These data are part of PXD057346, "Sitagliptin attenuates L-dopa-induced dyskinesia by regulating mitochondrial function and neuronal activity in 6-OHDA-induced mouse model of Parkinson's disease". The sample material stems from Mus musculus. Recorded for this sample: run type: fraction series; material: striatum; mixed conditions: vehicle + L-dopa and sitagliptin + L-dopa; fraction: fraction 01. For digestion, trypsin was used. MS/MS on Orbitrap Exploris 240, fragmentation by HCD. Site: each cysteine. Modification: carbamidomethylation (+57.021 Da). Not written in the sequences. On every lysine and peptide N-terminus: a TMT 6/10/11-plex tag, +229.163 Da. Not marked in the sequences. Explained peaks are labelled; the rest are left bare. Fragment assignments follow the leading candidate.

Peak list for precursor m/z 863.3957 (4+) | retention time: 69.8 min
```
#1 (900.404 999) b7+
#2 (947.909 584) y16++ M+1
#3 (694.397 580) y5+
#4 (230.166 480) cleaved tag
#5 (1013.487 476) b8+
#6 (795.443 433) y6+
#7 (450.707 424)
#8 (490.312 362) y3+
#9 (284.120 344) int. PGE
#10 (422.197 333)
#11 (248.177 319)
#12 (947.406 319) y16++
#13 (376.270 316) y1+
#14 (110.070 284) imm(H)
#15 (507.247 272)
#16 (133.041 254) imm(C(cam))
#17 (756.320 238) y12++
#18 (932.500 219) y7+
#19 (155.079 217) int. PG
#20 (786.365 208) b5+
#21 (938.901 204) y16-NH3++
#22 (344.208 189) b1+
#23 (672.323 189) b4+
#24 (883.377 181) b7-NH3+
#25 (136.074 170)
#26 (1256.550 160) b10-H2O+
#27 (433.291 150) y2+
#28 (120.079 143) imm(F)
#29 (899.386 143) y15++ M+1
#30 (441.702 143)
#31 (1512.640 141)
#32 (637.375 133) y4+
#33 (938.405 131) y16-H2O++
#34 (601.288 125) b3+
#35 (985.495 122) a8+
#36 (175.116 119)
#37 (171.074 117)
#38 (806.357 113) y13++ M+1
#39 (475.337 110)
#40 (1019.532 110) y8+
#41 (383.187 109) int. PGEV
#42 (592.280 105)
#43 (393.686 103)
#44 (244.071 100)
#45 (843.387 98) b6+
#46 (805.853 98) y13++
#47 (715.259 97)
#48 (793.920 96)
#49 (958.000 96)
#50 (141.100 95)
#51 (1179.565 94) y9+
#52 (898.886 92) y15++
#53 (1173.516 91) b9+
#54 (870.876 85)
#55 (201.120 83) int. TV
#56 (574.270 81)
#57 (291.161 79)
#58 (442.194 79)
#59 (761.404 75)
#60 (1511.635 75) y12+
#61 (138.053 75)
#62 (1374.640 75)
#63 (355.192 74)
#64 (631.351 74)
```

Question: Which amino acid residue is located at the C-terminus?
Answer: Lysine (K)

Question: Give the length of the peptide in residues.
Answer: It contains 29 residues.

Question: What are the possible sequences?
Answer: NPCANGGLCTVLAPGEVGCDCSHTGFGGK
Est. probability: 0.99